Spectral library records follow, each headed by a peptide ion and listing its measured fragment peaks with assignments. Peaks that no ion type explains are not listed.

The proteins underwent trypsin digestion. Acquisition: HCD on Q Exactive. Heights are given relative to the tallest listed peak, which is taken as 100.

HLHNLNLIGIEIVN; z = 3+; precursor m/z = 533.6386
(102.055, 11) E immonium
(110.072, 4) H immonium
(116.035, 4) y1-NH3+
(133.061, 100) y1+
(143.118, 18) internal IG-CO
(171.113, 18) internal IG
(215.103, 6) y2-NH3+
(215.139, 6) internal IE-CO
(232.129, 24) y2+
(243.133, 6) internal IE
(251.147, 3) b2+
(284.196, 2) internal LIG
(300.155, 13) internal GIE
(308.172, 5) b5++
(365.194, 44) b6++
(370.198, 4) b3-H2O+
(412.729, 4) b7-H2O++
(421.735, 68) b7++
(478.278, 16) b8++
(498.276, 9) b9-NH3++
(506.789, 96) b9++
(563.330, 8) b10++
(615.337, 7) b5+
(627.851, 8) b11++
(729.381, 16) b6+
(814.466, 6) a7+
(825.443, 5) b7-NH3+
(842.464, 32) b7+
(938.521, 3) b8-NH3+
(955.551, 24) b8+
(1012.566, 48) b9+
(1254.699, 20) b11+
Chance of being right: 0.99